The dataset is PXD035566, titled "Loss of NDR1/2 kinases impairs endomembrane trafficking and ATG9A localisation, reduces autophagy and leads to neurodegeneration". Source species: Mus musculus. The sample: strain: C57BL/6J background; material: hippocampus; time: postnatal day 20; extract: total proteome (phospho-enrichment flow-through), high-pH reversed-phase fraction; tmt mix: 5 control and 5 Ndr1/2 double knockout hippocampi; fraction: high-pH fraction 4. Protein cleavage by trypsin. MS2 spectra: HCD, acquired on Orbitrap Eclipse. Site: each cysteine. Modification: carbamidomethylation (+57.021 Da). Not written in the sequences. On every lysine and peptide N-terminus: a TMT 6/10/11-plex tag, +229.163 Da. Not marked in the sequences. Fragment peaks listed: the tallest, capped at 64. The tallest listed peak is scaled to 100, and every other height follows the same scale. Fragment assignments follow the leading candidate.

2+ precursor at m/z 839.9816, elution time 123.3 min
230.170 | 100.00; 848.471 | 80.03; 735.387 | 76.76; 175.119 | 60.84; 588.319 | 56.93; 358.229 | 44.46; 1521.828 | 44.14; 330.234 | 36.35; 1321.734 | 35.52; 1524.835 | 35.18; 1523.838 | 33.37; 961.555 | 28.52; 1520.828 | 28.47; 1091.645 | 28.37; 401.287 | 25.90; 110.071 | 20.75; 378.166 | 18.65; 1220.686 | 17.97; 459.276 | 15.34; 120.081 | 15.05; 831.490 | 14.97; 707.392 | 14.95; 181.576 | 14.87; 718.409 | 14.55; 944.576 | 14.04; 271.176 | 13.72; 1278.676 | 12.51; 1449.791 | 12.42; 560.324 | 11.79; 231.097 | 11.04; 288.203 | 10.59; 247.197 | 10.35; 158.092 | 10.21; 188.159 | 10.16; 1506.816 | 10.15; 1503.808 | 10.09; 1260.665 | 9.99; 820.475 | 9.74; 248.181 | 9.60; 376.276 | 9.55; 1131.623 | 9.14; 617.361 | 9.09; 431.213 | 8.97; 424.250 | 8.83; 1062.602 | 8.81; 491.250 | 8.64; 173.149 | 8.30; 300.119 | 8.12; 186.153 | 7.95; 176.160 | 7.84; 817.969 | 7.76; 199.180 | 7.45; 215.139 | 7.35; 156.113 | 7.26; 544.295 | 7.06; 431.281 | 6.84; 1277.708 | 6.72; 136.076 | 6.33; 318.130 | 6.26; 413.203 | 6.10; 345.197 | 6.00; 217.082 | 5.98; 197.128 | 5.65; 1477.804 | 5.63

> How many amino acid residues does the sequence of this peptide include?
12 residues long.

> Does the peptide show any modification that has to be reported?
Nope.

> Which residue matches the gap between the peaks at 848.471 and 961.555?
The spacing comes out at 113.084. That corresponds to leucine or isoleucine (L/I), residue mass 113.084.

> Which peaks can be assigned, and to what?
| m/z | ion |
|---|---|
| 120.081 | imm F |
| 158.092 | y1-NH3 |
| 175.119 | y1 |
| 197.128 | int(IT-H2O) |
| 215.139 | int(IT) |
| 217.082 | int(SE) |
| 230.170 | cleaved tag |
| 231.097 | int(TE) |
| 271.176 | y2-NH3 |
| 288.203 | y2 |
| 300.119 | int(TSE-H2O) |
| 318.130 | int(TSE) |
| 330.234 | a1 |
| 358.229 | b1 |
| 378.166 | int(TEF) |
| 401.287 | y3 |
| 431.213 | int(ITSE) |
| 431.281 | a2 |
| 459.276 | b2 |
| 491.250 | int(TEFI) |
| 560.324 | a3 |
| 588.319 | b3 |
| 617.361 | y5 |
| 707.392 | a4 |
| 718.409 | y6 |
| 735.387 | b4 |
| 820.475 | a5 |
| 831.490 | y7 |
| 848.471 | b5 |
| 944.576 | y8 |
| 961.555 | b6 |
| 1062.602 | b7 |
| 1091.645 | y9 |
| 1131.623 | b8-H2O |
| 1220.686 | y10 |
| 1260.665 | b9-H2O |
| 1278.676 | b9 |
| 1321.734 | y11 |

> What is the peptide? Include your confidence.
QTEFIITSEILR
Conf.: firm

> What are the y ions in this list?
y1, y2, y3, y5, y6, y7, y8, y9, y10 and y11.

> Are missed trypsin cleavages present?
No missed sites.

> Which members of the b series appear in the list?
b1, b2, b3, b4, b5, b6, b7 and b9.

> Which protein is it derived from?
Tuberin (Tsc2, Q61037), residues 35 to 46.